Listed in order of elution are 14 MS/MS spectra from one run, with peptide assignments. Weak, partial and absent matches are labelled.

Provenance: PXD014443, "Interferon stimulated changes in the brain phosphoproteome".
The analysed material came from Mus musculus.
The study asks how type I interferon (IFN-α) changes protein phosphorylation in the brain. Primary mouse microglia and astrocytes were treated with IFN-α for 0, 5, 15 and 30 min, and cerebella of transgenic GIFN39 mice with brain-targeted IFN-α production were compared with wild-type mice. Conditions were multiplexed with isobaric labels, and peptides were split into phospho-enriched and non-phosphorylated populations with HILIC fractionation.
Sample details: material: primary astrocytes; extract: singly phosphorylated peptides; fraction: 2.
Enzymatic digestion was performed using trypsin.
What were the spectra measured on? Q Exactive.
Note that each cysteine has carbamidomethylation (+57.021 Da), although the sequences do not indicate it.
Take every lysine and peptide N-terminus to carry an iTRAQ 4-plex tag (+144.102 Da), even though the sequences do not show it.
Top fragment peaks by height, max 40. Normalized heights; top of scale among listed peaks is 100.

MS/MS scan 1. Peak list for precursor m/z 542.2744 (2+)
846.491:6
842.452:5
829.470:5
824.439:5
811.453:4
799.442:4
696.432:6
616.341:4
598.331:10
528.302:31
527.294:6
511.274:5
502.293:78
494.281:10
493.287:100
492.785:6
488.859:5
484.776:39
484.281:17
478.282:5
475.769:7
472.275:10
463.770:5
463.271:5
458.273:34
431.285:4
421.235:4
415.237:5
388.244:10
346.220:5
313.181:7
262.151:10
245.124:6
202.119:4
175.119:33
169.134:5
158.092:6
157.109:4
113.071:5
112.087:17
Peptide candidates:
1. SRAS[Phospho]PVSR, 98%
Peak labels:
- imm(R-NH3), 112.09
- y1-H2O, 157.11
- y1-NH3, 158.09
- y1, 175.12
- y2-NH3, 245.12
- y2, 262.15
- b5-H3PO4 2+, 313.18
- b2, 388.24
- a3, 431.29
- y4, 458.27
- p-H3PO4 2+, 493.29
- y5-H3PO4, 527.29
- b4-H3PO4, 528.30
- y6-H3PO4, 598.33
- b7-H3PO4, 811.45

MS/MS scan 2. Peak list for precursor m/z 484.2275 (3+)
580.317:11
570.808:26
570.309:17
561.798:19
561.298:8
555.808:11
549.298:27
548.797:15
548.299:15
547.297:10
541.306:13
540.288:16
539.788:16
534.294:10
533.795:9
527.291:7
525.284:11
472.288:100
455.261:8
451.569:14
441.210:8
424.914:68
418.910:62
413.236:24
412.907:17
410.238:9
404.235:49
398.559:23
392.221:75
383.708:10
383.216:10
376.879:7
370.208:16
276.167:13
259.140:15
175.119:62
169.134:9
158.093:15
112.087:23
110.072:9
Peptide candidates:
1. S[Phospho]RSRTS[Phospho]PVTR, 45%
2. SRS[Phospho]RTS[Phospho]PVTR, 20%
3. SRSRT[Phospho]S[Phospho]PVTR, 20%
Peak labels for the first candidate:
- imm(R-NH3), 112.09
- y1-NH3, 158.09
- y1, 175.12
- y2-NH3, 259.14
- y2, 276.17
- b6-H3PO4 2+, 441.21
- p-H3PO4 3+, 451.57
- y4-NH3, 455.26
- y4, 472.29
- y5-H3PO4, 541.31

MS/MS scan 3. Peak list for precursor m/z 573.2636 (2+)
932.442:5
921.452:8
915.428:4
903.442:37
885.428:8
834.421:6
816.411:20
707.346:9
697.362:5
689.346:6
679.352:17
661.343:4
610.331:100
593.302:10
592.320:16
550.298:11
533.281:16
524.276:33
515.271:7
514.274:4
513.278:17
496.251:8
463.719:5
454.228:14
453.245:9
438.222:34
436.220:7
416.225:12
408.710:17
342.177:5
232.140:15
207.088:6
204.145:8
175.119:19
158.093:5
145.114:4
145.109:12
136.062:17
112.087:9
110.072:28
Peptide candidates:
1. SHS[Phospho]PPGPSR, 98%
Peak labels:
- imm(H), 110.07
- imm(R-NH3), 112.09
- cleaved tag, 145.11
- y1-NH3, 158.09
- y1, 175.12
- a1, 204.15
- b1, 232.14
- y3-NH3, 342.18
- y8-H3PO4 2+, 408.71
- y4, 416.23
- internal PPGPS, 436.22
- b3-H3PO4, 438.22
- y5-NH3, 496.25
- y5, 513.28
- p-H3PO4 2+, 524.28
- y6-H2O, 592.32
- y6-NH3, 593.30
- y6, 610.33
- y7-H3PO4, 679.35
- b6-H3PO4, 689.35
- y8-H3PO4, 816.41

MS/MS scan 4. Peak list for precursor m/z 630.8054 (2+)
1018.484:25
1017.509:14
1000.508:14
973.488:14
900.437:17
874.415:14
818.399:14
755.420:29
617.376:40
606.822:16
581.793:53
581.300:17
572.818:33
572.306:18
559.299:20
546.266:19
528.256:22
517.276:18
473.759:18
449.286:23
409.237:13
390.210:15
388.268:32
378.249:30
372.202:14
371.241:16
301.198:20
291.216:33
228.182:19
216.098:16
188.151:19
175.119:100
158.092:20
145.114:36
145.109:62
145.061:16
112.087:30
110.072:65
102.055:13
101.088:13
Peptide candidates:
1. GTSSS[Phospho]PAASK, 70%
2. GTSS[Phospho]SPAASK, 20%
Peak labels for the first candidate:
- cleaved tag, 145.11
- y1, 291.22
- b3-H2O, 372.20
- y2, 378.25
- b3, 390.21
- y3, 449.29
- b5-H3PO4, 546.27
- y5, 617.38

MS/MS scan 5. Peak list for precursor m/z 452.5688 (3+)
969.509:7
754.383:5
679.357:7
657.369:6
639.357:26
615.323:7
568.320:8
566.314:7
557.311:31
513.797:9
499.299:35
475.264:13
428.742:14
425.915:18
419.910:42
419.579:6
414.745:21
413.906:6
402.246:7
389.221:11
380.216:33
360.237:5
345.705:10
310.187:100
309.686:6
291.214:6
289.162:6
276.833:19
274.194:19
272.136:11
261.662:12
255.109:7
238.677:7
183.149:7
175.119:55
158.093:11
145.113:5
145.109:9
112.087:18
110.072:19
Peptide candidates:
1. SKDAS[Phospho]PINR, 99%
Peak labels:
- imm(R-NH3), 112.09
- cleaved tag, 145.11
- y1-NH3, 158.09
- y1, 175.12
- y2-NH3, 272.14
- y2, 289.16
- b3 2+, 310.19
- b4 2+, 345.71
- b5-H3PO4 2+, 380.22
- y3, 402.25
- p-H3PO4 3+, 419.91
- b6-H3PO4 2+, 428.74
- y4, 499.30
- y8-H3PO4 2+, 513.80
- y5-H3PO4, 568.32
- y6-H3PO4, 639.36
- y7-H3PO4, 754.38

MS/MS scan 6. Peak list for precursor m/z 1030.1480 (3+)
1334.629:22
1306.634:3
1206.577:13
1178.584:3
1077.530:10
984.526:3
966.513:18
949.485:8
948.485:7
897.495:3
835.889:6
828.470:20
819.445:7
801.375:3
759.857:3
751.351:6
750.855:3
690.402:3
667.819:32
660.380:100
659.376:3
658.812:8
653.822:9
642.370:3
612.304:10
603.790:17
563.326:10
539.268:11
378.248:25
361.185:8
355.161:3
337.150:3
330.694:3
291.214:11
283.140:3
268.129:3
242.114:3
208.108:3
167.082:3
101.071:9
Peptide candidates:
1. TDGKEEEEQPSTSATQSS[Phospho]PAPGQSK, 75%
2. TDGKEEEEQPS[Phospho]TSATQSSPAPGQSK, 10%
3. TDGKEEEEQPSTSATQS[Phospho]SPAPGQSK, 5%
Peak labels for the first candidate:
- imm(Q), 101.07
- internal PGQ, 283.14
- y1, 291.21
- y5 2+, 330.69
- internal EQP-H2O, 337.15
- internal EQP, 355.16
- b2, 361.19
- y2, 378.25
- b7 2+, 539.27
- y4, 563.33
- b8 2+, 603.79
- y5-H2O, 642.37
- b9-H2O 2+, 658.81
- y5, 660.38
- b9 2+, 667.82
- b4, 690.40
- b11-H2O 2+, 750.86
- b11-NH3 2+, 751.35
- b11 2+, 759.86
- b12-H2O 2+, 801.38
- b5, 819.45
- y7, 828.47
- y8-H3PO4, 897.50
- b6, 948.49
- y9-H3PO4, 984.53
- b7, 1077.53
- a8, 1178.58
- b8, 1206.58
- a9, 1306.63
- b9, 1334.63

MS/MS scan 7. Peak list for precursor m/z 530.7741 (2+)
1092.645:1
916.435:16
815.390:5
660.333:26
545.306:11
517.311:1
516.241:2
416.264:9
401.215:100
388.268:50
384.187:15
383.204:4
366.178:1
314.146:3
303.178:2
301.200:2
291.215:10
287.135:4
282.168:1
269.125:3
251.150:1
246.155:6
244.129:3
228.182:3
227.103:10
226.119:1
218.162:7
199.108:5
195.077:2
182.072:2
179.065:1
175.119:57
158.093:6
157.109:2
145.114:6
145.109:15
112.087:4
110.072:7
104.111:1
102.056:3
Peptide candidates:
1. TGLEDPER, 99%
Peak labels:
- imm(E), 102.06
- imm(R-NH3), 112.09
- cleaved tag, 145.11
- y1-H2O, 157.11
- y1-NH3, 158.09
- y1, 175.12
- internal PE-CO, 199.11
- a1, 218.16
- internal PE, 227.10
- b1, 246.16
- y2-NH3, 287.14
- b2, 303.18
- y3-H2O, 383.20
- y3-NH3, 384.19
- a3, 388.27
- y3, 401.22
- b3, 416.26
- y4, 516.24
- a4, 517.31
- b4, 545.31
- b5, 660.33
- y7, 815.39

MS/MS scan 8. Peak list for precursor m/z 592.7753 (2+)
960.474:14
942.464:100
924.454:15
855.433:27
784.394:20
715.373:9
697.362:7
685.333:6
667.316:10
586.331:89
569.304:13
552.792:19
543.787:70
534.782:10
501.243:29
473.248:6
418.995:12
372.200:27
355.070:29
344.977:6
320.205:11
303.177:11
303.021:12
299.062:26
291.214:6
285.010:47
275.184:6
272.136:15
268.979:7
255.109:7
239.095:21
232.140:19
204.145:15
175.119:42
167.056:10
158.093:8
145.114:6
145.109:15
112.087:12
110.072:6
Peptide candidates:
1. SAS[Phospho]EPSLNR, 99%
Peak labels:
- imm(R-NH3), 112.09
- cleaved tag, 145.11
- y1-NH3, 158.09
- y1, 175.12
- a1, 204.15
- b1, 232.14
- y2-NH3, 272.14
- a2, 275.18
- b2, 303.18
- b3-H3PO4, 372.20
- b4-H3PO4, 501.24
- p-H3PO4 2+, 543.79
- y5-NH3, 569.30
- y5, 586.33
- b6-H3PO4, 685.33
- y6-H2O, 697.36
- y6, 715.37
- y7-H3PO4, 784.39
- y8-H3PO4, 855.43

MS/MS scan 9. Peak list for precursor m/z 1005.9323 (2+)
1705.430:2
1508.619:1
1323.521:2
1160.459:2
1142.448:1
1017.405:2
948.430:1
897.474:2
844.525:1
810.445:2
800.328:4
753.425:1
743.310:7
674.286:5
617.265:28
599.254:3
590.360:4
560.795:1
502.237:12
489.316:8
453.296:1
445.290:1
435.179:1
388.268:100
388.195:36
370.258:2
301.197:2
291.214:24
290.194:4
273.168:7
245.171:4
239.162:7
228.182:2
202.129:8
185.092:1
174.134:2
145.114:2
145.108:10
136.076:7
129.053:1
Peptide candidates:
1. GADNDGS[Phospho]GSESGYTTPK, 80%
2. GADNDGSGS[Phospho]ESGYTTPK, 20%
Peak labels for the first candidate:
- imm(Y), 136.08
- cleaved tag, 145.11
- a1, 174.13
- b1, 202.13
- a2, 245.17
- b2, 273.17
- y1, 291.21
- y2-H2O, 370.26
- b3, 388.20
- y2, 388.27
- y3, 489.32
- b4, 502.24
- y4, 590.36
- b5-H2O, 599.25
- b5, 617.27
- b6, 674.29
- b7-H3PO4, 743.31
- y5, 753.43
- b8-H3PO4, 800.33
- y6, 810.45
- y7, 897.47
- b12-H3PO4, 1160.46
- b13-H3PO4, 1323.52

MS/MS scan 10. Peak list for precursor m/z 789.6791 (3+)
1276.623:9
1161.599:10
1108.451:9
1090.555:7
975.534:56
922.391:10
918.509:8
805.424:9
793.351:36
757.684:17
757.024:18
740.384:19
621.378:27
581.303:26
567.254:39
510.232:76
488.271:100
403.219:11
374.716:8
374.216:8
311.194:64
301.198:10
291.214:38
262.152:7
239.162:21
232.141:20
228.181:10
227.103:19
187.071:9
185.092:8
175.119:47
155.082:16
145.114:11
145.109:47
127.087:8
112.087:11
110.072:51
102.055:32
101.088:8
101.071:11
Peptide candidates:
1. SYDGPEEADADGLS[Phospho]DKSSR, 99%
Peak labels:
- imm(E), 102.06
- imm(R-NH3), 112.09
- internal GP-CO, 127.09
- cleaved tag, 145.11
- internal GP, 155.08
- y1, 175.12
- internal AD, 187.07
- internal PE, 227.10
- b1, 232.14
- y2, 262.15
- y4 2+, 311.19
- y6-H3PO4 2+, 403.22
- y8-H3PO4 2+, 488.27
- b3, 510.23
- b4, 567.25
- y10-H3PO4 2+, 581.30
- y4, 621.38
- p-H3PO4 3+, 757.02
- b6, 793.35
- y6-H3PO4, 805.42
- y7-H3PO4, 918.51
- b7, 922.39
- y8-H3PO4, 975.53
- y9-H3PO4, 1090.56
- b9, 1108.45
- y10-H3PO4, 1161.60
- y11-H3PO4, 1276.62

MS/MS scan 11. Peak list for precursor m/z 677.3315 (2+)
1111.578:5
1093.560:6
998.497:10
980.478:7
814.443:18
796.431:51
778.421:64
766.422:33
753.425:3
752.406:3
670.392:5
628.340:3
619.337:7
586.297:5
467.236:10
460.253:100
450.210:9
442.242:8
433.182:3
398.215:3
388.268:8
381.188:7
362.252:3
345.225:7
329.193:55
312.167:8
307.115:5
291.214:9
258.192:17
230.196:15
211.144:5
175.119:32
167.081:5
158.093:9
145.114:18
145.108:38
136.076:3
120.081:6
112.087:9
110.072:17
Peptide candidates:
1. ISDPLTSS[Phospho]PGR, 90%
Peak labels:
- imm(R-NH3), 112.09
- cleaved tag, 145.11
- y1-NH3, 158.09
- y1, 175.12
- internal PL, 211.14
- a1, 230.20
- b1, 258.19
- y3-NH3, 312.17
- y3, 329.19
- b2, 345.23
- y4-H3PO4, 398.22
- b3-H2O, 442.24
- b3, 460.25
- y6-H3PO4, 586.30
- p-H3PO4 2+, 628.34
- b5, 670.39
- b6-H2O, 753.43
- y8-H3PO4, 796.43
- y10-H3PO4, 998.50

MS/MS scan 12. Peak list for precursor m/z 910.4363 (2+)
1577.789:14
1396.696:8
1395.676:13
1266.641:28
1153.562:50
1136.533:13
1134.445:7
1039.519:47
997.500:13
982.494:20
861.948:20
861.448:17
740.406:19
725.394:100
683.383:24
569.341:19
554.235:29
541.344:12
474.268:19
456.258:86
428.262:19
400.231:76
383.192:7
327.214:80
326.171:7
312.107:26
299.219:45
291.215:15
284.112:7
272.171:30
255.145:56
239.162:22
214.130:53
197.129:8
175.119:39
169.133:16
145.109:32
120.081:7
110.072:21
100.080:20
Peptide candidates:
1. S[Phospho]LELNGAGEPVEGAPR, 99%
Peak labels:
- cleaved tag, 145.11
- internal PV-CO, 169.13
- y1, 175.12
- internal PV, 197.13
- y2-NH3, 255.15
- y2, 272.17
- a1, 284.11
- b1, 312.11
- internal EPV, 326.17
- b2-H3PO4, 327.21
- internal GEPV, 383.19
- y4, 400.23
- b3-H3PO4, 456.26
- b3, 554.24
- b4-H3PO4, 569.34
- b5-H3PO4, 683.38
- y7, 725.39
- b6-H3PO4, 740.41
- p-H3PO4 2+, 861.45
- p-H3PO4 2+ 13C, 861.95
- y10, 982.49
- b9-H3PO4, 997.50
- y11, 1039.52
- y12-NH3, 1136.53
- y12, 1153.56
- y13, 1266.64
- y14, 1395.68

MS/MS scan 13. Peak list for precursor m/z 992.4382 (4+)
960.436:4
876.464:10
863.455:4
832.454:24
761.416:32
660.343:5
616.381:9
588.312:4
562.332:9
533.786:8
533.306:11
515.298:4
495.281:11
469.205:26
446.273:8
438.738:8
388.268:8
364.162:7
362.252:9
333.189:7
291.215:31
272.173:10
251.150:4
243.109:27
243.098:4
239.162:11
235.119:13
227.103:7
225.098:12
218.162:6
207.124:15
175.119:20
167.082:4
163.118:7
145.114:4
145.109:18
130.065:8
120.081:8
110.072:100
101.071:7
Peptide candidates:
1. TSLSLDAPHPSS[Phospho]PNSDNVGQLHIM[Oxidation]DYNETHPEHS, 65%
2. TSLSLDAPHPS[Phospho]SPNSDNVGQLHIM[Oxidation]DYNETHPEHS, 10%
Peak labels for the first candidate:
- imm(Q), 101.07
- imm(H), 110.07
- cleaved tag, 145.11
- internal PH-CO, 207.12
- a1, 218.16
- y2-H2O, 225.10
- internal PE, 227.10
- internal PH, 235.12
- y2, 243.11
- internal LH, 251.15
- b2, 333.19
- internal HPE, 364.16
- b3, 446.27
- y4, 469.21
- b4-H2O, 515.30
- b4, 533.31
- b9 2+, 533.79
- b12-H3PO4 2+, 660.34
- b6, 761.42
- b7, 832.45

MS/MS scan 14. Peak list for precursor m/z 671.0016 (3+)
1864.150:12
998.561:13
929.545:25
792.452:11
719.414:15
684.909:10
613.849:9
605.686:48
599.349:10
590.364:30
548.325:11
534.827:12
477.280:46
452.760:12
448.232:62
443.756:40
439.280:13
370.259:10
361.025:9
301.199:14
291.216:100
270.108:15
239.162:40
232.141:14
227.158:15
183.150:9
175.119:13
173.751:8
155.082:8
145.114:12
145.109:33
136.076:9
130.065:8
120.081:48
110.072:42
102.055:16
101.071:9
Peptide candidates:
1. SFS[Phospho]PKS[Phospho]PLELGEK, 99%
Peak labels:
- imm(E), 102.06
- imm(F), 120.08
- cleaved tag, 145.11
- b1, 232.14
- y1, 291.22
- internal PK, 370.26
- b3-H3PO4, 448.23
- y3, 477.28
- y4, 590.36
- y5, 719.41
- y7, 929.55
- y8-H3PO4, 998.56